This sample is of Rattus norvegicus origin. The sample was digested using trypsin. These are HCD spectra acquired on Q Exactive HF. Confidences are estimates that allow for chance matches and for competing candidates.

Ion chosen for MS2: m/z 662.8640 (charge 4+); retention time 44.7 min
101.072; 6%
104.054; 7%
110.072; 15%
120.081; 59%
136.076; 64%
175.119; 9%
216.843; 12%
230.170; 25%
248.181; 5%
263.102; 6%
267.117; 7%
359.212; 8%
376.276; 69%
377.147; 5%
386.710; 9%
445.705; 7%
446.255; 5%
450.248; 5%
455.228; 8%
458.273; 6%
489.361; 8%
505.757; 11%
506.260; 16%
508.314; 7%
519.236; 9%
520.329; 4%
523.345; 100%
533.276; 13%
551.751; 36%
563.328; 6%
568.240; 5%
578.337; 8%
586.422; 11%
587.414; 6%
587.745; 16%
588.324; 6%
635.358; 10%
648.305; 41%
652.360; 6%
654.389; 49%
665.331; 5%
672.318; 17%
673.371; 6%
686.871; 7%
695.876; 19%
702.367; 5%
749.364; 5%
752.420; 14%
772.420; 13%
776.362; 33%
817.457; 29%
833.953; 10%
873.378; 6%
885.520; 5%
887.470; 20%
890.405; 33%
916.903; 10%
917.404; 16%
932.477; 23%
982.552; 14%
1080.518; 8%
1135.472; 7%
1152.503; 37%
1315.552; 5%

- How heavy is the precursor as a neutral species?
  With 1.00728 as the proton mass, (m/z − 1.00728) × 4 = 2647.427 Da.

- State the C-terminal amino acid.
  Arginine, R.

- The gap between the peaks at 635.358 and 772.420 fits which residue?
  Peak-to-peak difference 137.062; matches histidine (H), residue mass 137.059.

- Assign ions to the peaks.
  {"Imm-Q": 101.072, "Imm-H": 110.072, "Imm-F": 120.081, "Imm-Y": 136.076, "y1": 175.119, "tag ion": 230.170, "y6^2": 386.710, "b5^2": 508.314, "y4": 520.329, "b6^2": 588.324, "y5": 635.358, "b7^2": 652.360, "y11^2": 673.371, "b8-18^2": 686.871, "b8^2": 695.876, "b9^2": 752.420, "y6": 772.420, "b10^2": 833.953, "y8": 982.552}

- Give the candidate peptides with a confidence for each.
  [+229.1629]-DIEK[+229.1629]AC[+57.0215]QSIYPLHDVFVR
P(correct): 0.99

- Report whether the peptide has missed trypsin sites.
  1, located after K4.

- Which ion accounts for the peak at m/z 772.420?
  m/z: 772.420 | Ion: y6 | Description: the last 6 residues (HDVFVR), charge 1+